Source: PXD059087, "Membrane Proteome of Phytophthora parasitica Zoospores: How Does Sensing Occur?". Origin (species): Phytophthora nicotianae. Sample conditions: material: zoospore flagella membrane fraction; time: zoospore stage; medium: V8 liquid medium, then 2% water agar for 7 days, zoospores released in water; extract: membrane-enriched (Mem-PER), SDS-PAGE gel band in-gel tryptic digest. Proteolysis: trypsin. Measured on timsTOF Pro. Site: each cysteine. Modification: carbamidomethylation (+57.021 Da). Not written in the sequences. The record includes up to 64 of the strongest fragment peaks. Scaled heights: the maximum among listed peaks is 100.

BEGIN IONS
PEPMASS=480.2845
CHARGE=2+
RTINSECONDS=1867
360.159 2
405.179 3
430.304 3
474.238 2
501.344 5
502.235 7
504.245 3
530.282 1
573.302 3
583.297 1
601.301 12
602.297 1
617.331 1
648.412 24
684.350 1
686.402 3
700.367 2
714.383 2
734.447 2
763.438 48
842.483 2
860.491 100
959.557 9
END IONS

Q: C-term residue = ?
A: K (lysine).

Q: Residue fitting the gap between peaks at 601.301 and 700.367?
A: The two peaks differ by 99.066; this matches valine (V), residue mass 99.068.

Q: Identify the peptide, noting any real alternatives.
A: VPDFAAVLK
Match probability: 99%

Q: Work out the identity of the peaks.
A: int PDF = 360.16, int DFAA = 405.18, y4 = 430.30, y5 = 501.34, int PDFAA = 502.24, a6 = 573.30, b6 = 601.30, y6 = 648.41, b7 = 700.37, y7 = 763.44, y8-H2O = 842.48, y8 = 860.49, precursor = 959.56

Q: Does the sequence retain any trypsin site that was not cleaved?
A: No missed sites.